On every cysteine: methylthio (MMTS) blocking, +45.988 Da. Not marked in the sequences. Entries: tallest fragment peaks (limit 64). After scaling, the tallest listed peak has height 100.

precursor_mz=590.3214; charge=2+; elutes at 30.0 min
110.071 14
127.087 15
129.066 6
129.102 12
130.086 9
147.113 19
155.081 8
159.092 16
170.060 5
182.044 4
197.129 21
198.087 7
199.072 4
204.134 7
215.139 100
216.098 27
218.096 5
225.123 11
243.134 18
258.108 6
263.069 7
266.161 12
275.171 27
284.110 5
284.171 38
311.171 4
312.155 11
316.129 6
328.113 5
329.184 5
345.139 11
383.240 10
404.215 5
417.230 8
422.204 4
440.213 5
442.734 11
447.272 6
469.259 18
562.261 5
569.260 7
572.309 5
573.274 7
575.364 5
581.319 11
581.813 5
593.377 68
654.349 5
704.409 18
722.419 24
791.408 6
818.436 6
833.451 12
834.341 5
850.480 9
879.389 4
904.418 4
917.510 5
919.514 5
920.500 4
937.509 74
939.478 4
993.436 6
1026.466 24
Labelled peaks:
| m/z | ion |
|---|---|
| 147.113 | y1 +K |
| 284.171 | y2 +H |
| 383.240 | y3 +V |
| 593.377 | y5 +PL |
| 722.419 | y6 +E |
| 850.480 | y7 +Q |
| 937.509 | y8 +S |
| 469.259 | y8 2+ |
| 243.134 | b2 +EI |
| 129.102 | y1-H2O |
| 130.086 | y1-NH3 |
| 266.161 | y2-H2O |
| 704.409 | y6-H2O |
| 833.451 | y7-NH3 |
| 417.230 | y7-NH3 2+ |
| 225.123 | b2-H2O |
| 312.155 | b3-H2O |
| 440.213 | b4-H2O |
| 569.260 | b5-H2O |
| 215.139 | a2 |
| 581.319 | precursor-H2O 2+ |
| 581.813 | precursor-NH3 2+ |
| 198.087 | internal SQ-H2O |
| 216.098 | internal SQ |
| 258.108 | internal QE |
| 311.171 | internal ISQ-H2O |
| 329.184 | internal ISQ |
| 345.139 | internal SQE |
| 447.272 | internal PLVH |
| 110.071 | H immonium |
Sequences that fit:
1. EISQEPLVHK (firm)
Elemental formula: C52H86N14O17 | Theoretical neutral mass: 1178.6295 Da | Intensity explained: 69% | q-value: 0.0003 | Neutral mass: 1178.628 Da | Residues whose order the peaks leave open: E1-I2, P6-L7

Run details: The biological source of the sample is Rattus norvegicus. The proteins underwent trypsin digestion. Fragmentation was carried out by HCD, with Orbitrap Exploris 480 as the instrument.